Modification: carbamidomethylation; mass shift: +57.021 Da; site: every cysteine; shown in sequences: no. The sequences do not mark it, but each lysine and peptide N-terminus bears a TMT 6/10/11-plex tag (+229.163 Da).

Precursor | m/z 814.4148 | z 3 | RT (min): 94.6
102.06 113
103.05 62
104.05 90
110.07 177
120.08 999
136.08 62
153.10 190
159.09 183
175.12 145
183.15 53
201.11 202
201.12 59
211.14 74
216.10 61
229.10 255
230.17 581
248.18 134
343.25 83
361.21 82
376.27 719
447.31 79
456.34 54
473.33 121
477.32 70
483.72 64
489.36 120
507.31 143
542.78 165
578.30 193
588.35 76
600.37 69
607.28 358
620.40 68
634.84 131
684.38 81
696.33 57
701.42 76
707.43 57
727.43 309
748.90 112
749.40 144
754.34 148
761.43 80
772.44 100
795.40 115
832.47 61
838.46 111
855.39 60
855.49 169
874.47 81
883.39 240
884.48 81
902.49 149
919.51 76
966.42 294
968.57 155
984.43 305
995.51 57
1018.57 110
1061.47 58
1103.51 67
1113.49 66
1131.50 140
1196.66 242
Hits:
1) AWITNSWEASATVVFASTDR | fairly confident
Calculated monoisotopic mass: 2440.2226 Da
Error: -0.0 ppm
Bonds covered: 7 of 19
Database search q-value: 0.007
Species: Mus musculus
Peak labels: 175.12 [y1], 696.33 [y6], 795.40 [y7], 995.51 [y9], 600.37 [b3], 701.42 [b4], 902.49 [b6], 884.48 [b6-H2O], 102.06 [imm. E], 120.08 [imm. F], 159.09 [imm. W], 230.17 [tag ion]

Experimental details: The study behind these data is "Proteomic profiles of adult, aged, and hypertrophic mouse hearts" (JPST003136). The analysed material came from Mus musculus. Recorded for this sample: strain: C57BL/6J; material: heart left ventricle. Digest: trypsin. For these measurements the instrument was Q Exactive and fragmentation was done by HCD.